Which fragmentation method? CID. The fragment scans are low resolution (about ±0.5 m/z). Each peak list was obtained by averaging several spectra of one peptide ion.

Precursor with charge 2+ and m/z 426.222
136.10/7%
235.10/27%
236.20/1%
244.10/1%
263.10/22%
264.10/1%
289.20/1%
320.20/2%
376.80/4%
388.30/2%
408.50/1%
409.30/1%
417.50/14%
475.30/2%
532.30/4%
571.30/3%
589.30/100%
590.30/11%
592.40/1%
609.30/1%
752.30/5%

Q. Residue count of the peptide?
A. Number of residues: 8.

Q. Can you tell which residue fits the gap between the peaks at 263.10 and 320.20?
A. The gap comes to 57.10. The residue that fits is glycine (G), residue mass 57.02.

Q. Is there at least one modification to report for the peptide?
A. No, none to report.

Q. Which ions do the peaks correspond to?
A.
- y6, 589.30
- a2, 235.10
- b2, 263.10
- p-H2O++, 417.50
- y6 isotope, 590.30
- immonium Y, 136.10
- y7, 752.30
- y5, 532.30
- y7++, 376.80
- y6-H2O, 571.30
- y3, 388.30
- b3, 320.20
- y4, 475.30
- y2, 289.20

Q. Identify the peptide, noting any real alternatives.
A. VYGGSVNR (almost certain)

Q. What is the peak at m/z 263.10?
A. Identity of m/z 263.10: b2 - the first 2 residues (VY), charge 1+.